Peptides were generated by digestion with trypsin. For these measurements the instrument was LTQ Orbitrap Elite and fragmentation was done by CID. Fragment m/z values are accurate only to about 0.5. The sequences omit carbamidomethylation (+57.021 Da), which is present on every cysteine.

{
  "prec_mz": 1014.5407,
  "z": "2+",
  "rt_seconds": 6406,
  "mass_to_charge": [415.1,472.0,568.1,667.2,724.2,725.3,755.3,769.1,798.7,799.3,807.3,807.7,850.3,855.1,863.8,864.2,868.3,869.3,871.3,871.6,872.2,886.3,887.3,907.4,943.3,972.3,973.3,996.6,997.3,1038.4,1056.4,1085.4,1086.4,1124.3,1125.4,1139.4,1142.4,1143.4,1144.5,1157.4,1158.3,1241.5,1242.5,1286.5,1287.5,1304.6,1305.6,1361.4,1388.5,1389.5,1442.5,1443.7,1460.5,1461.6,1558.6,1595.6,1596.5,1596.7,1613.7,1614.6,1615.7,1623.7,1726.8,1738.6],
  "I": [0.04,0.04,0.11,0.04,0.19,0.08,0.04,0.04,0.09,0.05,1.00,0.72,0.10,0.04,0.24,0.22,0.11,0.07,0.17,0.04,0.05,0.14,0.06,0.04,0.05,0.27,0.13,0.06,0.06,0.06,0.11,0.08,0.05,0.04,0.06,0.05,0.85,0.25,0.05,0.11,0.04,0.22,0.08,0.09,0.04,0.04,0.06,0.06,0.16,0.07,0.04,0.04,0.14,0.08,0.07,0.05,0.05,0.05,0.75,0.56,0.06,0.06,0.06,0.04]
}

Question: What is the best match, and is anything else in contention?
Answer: STILPQFVGLTFGVYNGSK
Posterior probability: 99%

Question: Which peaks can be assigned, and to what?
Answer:
568.1	y5
667.2	y6
724.2	y7
871.3	y8
972.3	y9
1085.4	y10
1142.4	y11
1241.5	y12
1388.5	y13
1613.7	y15
807.3	y15++
1726.8	y16
863.8	y16++
415.1	b4
886.3	b8
943.3	b9
1056.4	b10
1157.4	b11
1304.6	b12
1361.4	b13
1460.5	b14
1623.7	b15
1124.3	y11-H2O
1125.4	y11-NH3
1595.6	y15-H2O
769.1	b7-H2O
868.3	b8-H2O
1038.4	b10-H2O
1139.4	b11-H2O
1286.5	b12-H2O
798.7	y15-H2O++ or y15-NH3++
725.3	y7 M+1
887.3	b8 M+1
973.3	y9 M+1
1086.4	y10 M+1
1143.4	y11 M+1
1158.3	b11 M+1
1242.5	y12 M+1
1389.5	y13 M+1
1461.6	b14 M+1
1596.5	y15-H2O M+1
1614.6	y15 M+1

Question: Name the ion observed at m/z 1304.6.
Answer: The peak at m/z 1304.6 is b12: the first 12 residues (STILPQFVGLTF), charge 1+.

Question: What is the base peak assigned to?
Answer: The ion y15++ gives the peak at m/z 807.3; it corresponds to the last 15 residues (PQFVGLTFGVYNGSK), charge 2+.

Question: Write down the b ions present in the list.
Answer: b4, b8, b9, b10, b11, b12, b13, b14 and b15.